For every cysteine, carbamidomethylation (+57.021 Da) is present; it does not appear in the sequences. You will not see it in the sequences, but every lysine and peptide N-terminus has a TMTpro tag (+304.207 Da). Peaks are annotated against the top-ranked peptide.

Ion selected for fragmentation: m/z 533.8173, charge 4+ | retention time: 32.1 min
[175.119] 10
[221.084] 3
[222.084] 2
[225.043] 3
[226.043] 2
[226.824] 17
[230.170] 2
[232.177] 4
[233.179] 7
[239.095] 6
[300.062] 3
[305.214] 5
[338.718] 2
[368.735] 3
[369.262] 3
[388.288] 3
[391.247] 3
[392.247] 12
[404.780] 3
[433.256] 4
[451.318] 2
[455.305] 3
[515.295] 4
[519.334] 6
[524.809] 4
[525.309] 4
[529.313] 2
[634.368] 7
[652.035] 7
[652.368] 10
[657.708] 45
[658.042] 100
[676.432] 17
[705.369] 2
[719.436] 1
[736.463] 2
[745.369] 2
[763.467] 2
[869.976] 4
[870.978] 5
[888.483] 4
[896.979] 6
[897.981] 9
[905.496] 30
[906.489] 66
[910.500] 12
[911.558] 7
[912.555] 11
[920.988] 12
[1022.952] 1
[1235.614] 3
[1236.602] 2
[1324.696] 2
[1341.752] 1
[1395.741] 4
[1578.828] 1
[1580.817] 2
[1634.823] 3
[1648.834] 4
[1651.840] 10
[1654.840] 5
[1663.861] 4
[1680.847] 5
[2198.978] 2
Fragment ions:
175.119,y1+
736.463,y3+
368.735,y3++
433.256,y4++
1324.696,y8+
1395.741,y9+
369.262,b1++
404.780,b2++
455.305,b3++
519.334,b4++
719.436,y3-NH3+
529.313,p-H2O++++
305.214,intact tag
Peptide candidates:
  KATQTEEKER - 0.90
Chemical formula: C73[13C]21H161N19[15N]6O29; Monoisotopic mass: 2131.2419 Da; Share of listed intensity explained: 9%; Bonds covered: 7 of 9; Residues whose order the peaks leave open: T5-E6, K8-E9

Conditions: For digestion, trypsin was used. Acquisition was done on Orbitrap Fusion Lumos.